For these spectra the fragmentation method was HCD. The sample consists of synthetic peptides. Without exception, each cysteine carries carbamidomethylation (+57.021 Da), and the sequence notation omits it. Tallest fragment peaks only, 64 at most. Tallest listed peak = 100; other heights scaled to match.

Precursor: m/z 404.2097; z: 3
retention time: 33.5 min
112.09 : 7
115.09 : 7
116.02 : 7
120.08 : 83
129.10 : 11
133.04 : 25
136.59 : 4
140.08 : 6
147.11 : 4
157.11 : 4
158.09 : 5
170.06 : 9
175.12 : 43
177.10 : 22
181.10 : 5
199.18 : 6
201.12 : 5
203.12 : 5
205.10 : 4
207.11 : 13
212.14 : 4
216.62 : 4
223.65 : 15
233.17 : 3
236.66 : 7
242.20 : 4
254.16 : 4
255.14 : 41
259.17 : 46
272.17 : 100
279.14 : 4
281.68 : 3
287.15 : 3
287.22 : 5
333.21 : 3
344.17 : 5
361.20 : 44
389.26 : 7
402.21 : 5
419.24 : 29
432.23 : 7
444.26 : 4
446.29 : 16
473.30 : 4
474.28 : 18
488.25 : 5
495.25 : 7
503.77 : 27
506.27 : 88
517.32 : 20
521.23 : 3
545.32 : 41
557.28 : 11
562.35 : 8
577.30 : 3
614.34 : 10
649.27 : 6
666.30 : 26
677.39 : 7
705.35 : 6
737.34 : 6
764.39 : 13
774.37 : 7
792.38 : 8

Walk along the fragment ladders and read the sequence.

A neutral mass of 1209.607 Da follows from the precursor at m/z 404.2097 with charge 3+.

The y ladder begins at 19.018 (water plus a proton) and is read from the C-terminus:
y1 175.12: +156.10 = R
y2 272.17: +97.05 = P
y3 419.24: +147.07 = F
y4 506.27: +87.03 = S
y5 666.30: +160.03 = C(+57.02)
y6 737.34: +71.04 = A
MH+ exceeds the last y ion by 473.27, corresponding to an unresolved gap

b ladder, read from the N-terminal end, beginning with a proton (1.007):
b2 205.10: +204.09 = a mass that would fit F + G
b3 361.20: +156.10 = R
b4 474.28: +113.08 = L/I
b5 545.32: +71.04 = A
b6 705.35: +160.03 = C(+57.02)
b7 792.38: +87.03 = S
Remaining mass between the last b ion and MH+ - H2O: 400.22 = an unresolved gap

These singly charged ions give only part of the sequence: {204.09}RLACSFPR. Mass does not tell L from I, so L stands for either.

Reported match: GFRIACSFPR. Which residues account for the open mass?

204.09: GF, 204.090 by calculation
Calculated mass 1209.608 Da; observed 1209.607 Da.

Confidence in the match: 0.99
Identified fragments: 175.12: y1 +R | 272.17: y2 +P | 136.59: y2 2+ | 419.24: y3 +F | 506.27: y4 +S | 666.30: y5 +C | 737.34: y6 +A | 503.77: y8 2+ +RI | 577.30: y9 2+ +F | 205.10: b2 +GF | 361.20: b3 +R | 181.10: b3 2+ | 474.28: b4 +I | 545.32: b5 +A | 705.35: b6 +C | 792.38: b7 +S | 157.11: y1-H2O | 158.09: y1-NH3 | 254.16: y2-H2O | 255.14: y2-NH3 | 402.21: y3-NH3 | 649.27: y5-NH3 | 495.25: y8-NH3 2+ | 344.17: b3-NH3 | 774.37: b7-H2O | 177.10: a2 | 333.21: a3 | 446.29: a4 | 517.32: a5 | 764.39: a7 | 112.09: R-NH3 immonium | 120.08: F immonium | 133.04: C(cam) immonium